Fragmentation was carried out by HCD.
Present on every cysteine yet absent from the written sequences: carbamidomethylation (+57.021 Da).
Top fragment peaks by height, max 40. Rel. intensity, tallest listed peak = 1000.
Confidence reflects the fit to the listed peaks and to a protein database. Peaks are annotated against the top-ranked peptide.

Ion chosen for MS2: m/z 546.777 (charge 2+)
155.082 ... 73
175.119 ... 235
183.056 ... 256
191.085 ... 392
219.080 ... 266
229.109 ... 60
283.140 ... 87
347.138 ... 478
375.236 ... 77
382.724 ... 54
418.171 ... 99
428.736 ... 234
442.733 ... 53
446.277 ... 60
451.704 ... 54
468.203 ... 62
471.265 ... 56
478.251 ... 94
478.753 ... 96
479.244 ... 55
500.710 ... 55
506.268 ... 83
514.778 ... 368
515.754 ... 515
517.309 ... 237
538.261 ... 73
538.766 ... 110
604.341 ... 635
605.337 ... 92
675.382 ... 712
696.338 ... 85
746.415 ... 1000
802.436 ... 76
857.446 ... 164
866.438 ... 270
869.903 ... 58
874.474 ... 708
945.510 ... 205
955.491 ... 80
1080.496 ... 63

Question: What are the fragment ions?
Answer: 175.119 = y1, 375.236 = y3, 446.277 = y4, 517.309 = y5, 604.341 = y6, 675.382 = y7, 746.415 = y8, 874.474 = y9, 945.510 = y10, 219.080 = b2, 347.138 = b3, 418.171 = b4, 857.446 = y9-17, 428.736 = y9-18^2, 155.082 = b2-64, 283.140 = b3-64, 191.085 = a2, 514.778 = parent-64^2, 538.261 = parent-17^2

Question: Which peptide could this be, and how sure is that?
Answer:
  M[+15.9949]AQAASAAVTR, 99%

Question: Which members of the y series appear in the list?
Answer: y1, y3, y4, y5, y6, y7, y8, y9 and y10.

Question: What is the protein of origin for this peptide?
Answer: Valine--tRNA ligase (VARS1, P26640), residues 685 to 695.

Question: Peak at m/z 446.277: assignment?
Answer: Peak m/z 446.277 -> y4: the last 4 residues (AVTR), charge 1+.

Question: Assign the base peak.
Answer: The peak at m/z 746.415 comes from y8, that is, the last 8 residues (AASAAVTR), charge 1+.